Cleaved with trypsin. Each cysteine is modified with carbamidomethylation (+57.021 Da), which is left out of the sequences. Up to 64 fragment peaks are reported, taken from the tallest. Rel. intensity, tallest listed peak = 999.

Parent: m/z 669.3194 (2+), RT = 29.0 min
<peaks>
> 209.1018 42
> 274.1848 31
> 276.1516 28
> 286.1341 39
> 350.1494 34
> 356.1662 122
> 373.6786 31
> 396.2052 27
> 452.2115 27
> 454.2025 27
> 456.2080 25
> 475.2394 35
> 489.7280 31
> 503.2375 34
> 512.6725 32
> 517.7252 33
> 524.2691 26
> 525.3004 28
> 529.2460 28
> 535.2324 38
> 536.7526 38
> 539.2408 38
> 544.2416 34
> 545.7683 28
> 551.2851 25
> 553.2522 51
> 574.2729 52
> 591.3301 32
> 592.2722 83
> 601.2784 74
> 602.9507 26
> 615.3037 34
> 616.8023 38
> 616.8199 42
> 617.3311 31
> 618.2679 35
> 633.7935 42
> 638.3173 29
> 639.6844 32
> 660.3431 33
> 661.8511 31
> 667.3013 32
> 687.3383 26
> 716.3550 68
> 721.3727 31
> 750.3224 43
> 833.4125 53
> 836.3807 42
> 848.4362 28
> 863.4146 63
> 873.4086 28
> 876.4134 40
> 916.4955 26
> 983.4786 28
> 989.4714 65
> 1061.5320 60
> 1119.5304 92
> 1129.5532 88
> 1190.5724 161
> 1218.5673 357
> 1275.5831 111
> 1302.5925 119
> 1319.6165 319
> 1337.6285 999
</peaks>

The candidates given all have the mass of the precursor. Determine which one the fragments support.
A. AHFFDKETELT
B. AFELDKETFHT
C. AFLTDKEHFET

Choose A, AHFFDKETELT.

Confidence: very high
Annotation:
mz,ion
209.1018,b2
356.1662,b3
373.6786,b6²⁺
475.2394,a4
503.2375,b4
544.2416,b9-H2O²⁺
553.2522,b9²⁺
574.2729,y5-H2O
592.2722,y5
601.2784,b10-NH3²⁺
618.2679,b5
633.7935,y10²⁺
1129.5532,y9
1190.5724,a10
1218.5673,b10
1337.6285,precursor